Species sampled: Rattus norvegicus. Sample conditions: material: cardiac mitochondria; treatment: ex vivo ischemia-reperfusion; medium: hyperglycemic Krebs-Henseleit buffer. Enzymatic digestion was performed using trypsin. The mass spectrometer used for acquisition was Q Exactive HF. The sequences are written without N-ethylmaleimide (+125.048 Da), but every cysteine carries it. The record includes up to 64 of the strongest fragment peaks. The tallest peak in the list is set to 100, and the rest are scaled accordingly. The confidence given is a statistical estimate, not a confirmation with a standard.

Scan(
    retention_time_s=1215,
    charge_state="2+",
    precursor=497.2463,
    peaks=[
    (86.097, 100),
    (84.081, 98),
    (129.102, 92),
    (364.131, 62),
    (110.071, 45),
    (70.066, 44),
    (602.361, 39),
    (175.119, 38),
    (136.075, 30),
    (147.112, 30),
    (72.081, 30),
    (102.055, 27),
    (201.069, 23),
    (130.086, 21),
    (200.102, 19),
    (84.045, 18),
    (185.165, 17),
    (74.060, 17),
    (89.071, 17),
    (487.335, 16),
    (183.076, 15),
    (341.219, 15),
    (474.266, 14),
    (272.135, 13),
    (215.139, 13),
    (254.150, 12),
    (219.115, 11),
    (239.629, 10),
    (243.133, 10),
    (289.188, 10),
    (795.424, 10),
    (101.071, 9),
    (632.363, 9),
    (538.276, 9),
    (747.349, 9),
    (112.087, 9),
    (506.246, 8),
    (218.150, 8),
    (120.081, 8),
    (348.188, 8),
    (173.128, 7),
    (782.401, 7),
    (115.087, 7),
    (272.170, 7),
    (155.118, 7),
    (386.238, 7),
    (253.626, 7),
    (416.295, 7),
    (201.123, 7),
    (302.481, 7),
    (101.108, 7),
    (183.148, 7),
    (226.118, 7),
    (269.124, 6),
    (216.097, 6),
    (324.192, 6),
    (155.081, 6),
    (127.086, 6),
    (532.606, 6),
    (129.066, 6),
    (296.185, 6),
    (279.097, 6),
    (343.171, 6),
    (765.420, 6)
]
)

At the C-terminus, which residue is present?
K (lysine).

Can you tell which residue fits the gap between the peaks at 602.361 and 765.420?
Gap of 163.059 observed, consistent with residue mass 163.063 for tyrosine (Y).

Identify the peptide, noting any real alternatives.
1. CYDALRK | confident

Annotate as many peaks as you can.
- 84.08: immonium K-NH3
- 86.10: immonium L/I
- 101.11: immonium K
- 112.09: immonium R-NH3
- 129.10: y1-H2O+
- 130.09: y1-NH3+
- 136.08: immonium Y
- 147.11: y1+
- 201.07: a1+
- 364.13: a2+
- 416.30: y3+
- 487.34: y4+
- 602.36: y5+
- 765.42: y6+